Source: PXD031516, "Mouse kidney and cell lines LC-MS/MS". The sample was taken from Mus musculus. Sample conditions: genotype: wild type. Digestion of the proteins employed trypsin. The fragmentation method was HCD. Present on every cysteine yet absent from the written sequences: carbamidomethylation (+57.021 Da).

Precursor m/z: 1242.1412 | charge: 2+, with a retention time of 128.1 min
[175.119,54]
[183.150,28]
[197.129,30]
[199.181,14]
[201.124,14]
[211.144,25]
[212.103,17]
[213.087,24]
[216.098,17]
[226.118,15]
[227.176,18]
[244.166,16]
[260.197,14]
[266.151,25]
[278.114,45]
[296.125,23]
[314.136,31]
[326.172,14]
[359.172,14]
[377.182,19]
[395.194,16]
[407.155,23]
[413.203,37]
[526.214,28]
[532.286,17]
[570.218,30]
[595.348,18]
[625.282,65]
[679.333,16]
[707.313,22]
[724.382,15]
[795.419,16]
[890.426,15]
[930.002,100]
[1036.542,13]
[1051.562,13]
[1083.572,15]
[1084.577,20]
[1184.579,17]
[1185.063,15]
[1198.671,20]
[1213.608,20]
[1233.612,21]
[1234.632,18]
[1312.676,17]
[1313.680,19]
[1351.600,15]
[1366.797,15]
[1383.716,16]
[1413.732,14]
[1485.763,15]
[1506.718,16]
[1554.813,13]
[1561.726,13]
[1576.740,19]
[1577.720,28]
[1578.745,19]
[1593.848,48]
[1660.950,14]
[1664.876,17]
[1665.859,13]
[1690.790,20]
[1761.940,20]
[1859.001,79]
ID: VPSEPDPPAPLAEGAFLAETSFLK
Probability correct: 0.99
Precursor mass error: +1.9 ppm | Taxon: Mus musculus | Measured neutral mass: 2482.268 Da
Annotated peaks: 260.197 is y(2) +LK, 595.348 is y(5) +TSF, 724.382 is y(6) +E, 795.419 is y(7) +A, 1312.676 is y(12), 1383.716 is y(13) +A, 1593.848 is y(15) +PL, 1664.876 is y(16) +A, 1761.940 is y(17) +P, 1859.001 is y(18) +P, 930.002 is y(18)++, 197.129 is b(2) +VP, 413.203 is b(4) +SE, 625.282 is b(6) +PD, 890.426 is b(9) +PPA, 266.151 is b(3)-H2O, 395.194 is b(4)-H2O, 296.125 is PSE-H2O internal, 314.136 is PSE internal, 526.214 is PSEPD internal, 1313.680 is y(12) M+1